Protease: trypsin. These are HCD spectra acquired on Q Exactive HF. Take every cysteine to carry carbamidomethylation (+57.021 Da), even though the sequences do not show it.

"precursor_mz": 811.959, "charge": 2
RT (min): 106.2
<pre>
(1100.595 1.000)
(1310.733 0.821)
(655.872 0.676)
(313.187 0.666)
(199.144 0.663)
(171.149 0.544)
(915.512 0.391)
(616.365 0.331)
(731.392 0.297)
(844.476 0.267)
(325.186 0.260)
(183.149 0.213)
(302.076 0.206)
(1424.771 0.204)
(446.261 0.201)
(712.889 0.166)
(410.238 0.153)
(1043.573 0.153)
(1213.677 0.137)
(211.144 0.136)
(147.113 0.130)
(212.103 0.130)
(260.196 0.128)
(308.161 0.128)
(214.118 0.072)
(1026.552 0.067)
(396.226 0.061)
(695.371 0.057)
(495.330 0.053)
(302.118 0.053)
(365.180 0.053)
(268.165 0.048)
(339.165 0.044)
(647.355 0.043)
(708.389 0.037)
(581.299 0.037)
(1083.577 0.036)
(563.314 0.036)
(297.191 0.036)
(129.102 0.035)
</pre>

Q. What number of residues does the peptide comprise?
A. A total of 16 residues.

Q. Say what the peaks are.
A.
y1	147.113
y2	260.196
y4	446.261
y6	616.365
y7	731.392
y8	844.476
y9	915.512
y10	1043.573
y11	1100.595
y12	1213.677
y13	1310.733
y13++	655.872
y14	1424.771
y14++	712.889
b2	199.144
b3	313.187
b4	410.238
y1-H2O	129.102
y10-NH3	1026.552
y11-NH3	1083.577
y13-NH3++	647.355
b6-NH3	563.314
a2	171.149
internal PL-CO	183.149
internal PL	211.144
internal NP	212.103
internal VN	214.118
internal PLG	268.165
internal NPL	325.186
internal PLGQ	396.226

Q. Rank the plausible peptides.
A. VVNPLGQAIDGLGEIK - 99%

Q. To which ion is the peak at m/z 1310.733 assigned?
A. The signal at m/z 1310.733 is annotated y13: the last 13 residues (PLGQAIDGLGEIK), charge 1+.

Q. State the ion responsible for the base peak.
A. The m/z 1100.595 peak is y11, meaning the last 11 residues (GQAIDGLGEIK), charge 1+.

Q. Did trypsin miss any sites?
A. It has none.